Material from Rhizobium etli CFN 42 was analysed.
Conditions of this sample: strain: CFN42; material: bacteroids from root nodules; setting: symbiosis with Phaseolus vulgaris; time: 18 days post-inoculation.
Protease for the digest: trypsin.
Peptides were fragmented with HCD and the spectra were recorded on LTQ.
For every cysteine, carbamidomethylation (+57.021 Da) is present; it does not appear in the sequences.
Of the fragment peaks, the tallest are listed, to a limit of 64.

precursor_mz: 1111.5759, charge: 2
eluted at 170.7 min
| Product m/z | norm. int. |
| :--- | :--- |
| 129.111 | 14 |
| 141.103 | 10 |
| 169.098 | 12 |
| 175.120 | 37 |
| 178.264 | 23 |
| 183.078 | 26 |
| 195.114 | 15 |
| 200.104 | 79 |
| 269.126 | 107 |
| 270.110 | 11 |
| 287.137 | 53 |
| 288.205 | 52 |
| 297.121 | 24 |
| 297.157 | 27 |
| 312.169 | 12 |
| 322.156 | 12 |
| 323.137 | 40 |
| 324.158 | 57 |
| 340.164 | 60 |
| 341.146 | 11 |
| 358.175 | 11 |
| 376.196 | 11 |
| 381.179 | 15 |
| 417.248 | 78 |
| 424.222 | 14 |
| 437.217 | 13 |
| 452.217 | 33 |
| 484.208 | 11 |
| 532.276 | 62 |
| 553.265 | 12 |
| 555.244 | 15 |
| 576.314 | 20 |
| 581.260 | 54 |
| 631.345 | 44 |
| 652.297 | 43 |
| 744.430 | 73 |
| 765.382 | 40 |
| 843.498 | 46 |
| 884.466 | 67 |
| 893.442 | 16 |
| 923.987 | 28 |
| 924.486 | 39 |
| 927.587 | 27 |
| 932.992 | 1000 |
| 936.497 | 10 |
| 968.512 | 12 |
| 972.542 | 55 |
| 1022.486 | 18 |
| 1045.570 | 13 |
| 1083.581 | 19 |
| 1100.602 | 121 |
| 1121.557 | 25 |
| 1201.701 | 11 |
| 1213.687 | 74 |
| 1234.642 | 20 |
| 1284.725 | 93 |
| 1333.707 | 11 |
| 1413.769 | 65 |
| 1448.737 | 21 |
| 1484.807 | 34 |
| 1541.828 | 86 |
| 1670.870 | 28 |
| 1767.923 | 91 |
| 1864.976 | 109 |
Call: AQSAPPEGAEAIQEVLVDELR (confidence 99%)
Protein match: Hypothetical conserved protein (RHE_CH00462, Q2KD03)
Protein's organism: Rhizobium etli
Measured neutral mass: 2221.137 Da
Residues the ladder does not order: A1-Q2
Annotated peaks: 141.10 AP-CO internal; 169.10 AP internal; 175.12 y1; 183.08 b2-NH3; 195.11 PP internal; 200.10 b2; 269.13 b3-H2O; 270.11 b3-NH3; 287.14 b3; 288.21 y2; 324.16 PPE internal; 340.16 b4-H2O; 341.15 b4-NH3; 358.18 b4; 381.18 PPEG internal; 417.25 y3; 437.22 b5-H2O; 452.22 PPEGA internal; 484.21 PEGAE internal; 532.28 y4; 555.24 PEGAEA internal; 581.26 PPEGAE internal; 631.35 y5; 744.43 y6; 843.50 y7; 884.47 y16++; 923.99 y17-H2O++; 924.49 y17-NH3++; 932.99 y17++; 968.51 y18++; 972.54 y8; 1083.58 y9-NH3; 1100.60 y9; 1213.69 y10; 1284.73 y11; 1413.77 y12; 1484.81 y13; 1541.83 y14; 1670.87 y15; 1767.92 y16; 1864.98 y17